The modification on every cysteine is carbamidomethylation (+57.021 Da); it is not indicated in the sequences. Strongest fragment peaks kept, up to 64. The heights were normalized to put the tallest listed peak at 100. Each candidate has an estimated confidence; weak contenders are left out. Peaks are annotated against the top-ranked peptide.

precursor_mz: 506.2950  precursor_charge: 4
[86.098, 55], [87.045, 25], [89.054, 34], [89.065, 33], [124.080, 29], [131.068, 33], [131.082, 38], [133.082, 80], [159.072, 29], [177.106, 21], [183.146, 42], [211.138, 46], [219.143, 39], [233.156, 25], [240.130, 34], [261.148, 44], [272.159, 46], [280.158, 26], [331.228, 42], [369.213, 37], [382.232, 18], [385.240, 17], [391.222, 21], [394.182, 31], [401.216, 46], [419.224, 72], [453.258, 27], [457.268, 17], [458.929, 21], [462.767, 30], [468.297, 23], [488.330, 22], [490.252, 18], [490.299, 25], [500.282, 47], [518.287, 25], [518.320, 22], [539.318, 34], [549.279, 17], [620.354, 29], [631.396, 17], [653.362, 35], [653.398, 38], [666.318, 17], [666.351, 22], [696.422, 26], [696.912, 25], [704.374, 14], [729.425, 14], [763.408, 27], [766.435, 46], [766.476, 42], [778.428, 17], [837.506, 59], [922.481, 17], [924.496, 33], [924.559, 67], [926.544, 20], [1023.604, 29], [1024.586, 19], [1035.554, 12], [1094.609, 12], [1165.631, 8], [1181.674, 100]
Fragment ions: 86.098 (Imm-L/I); 131.082 (a2); 272.159 (b3); 331.228 (y3); 369.213 (int PLSA); 394.182 (int NAHA); 401.216 (b4-H2O); 419.224 (b4); 462.767 (y9^2+); 468.297 (y4); 490.299 (a5); 500.282 (b5-H2O); 518.287 (b5); 653.362 (y6); 837.506 (y8); 1023.604 (y10); 1181.674 (y12)
Best hit: SALFVLPLSAVSALNAHALK
Reliability: very strong
Close rivals: -
PTMs: none
Chemical formula: C94H156N24O25
Calculated monoisotopic mass: 2021.1673 Da
Precursor error: -8.1 ppm
Explained intensity: 36%
Protein: GTPase Obg (obg, A0ABD6QY47)
Protein positions: 333-352
Protein's organism: Helicobacter pylori
Neutral mass: 2021.151 Da

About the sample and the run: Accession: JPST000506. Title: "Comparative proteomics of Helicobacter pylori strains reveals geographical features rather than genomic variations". Sample conditions: organism: Helicobacter pylori. The proteins were cleaved with trypsin.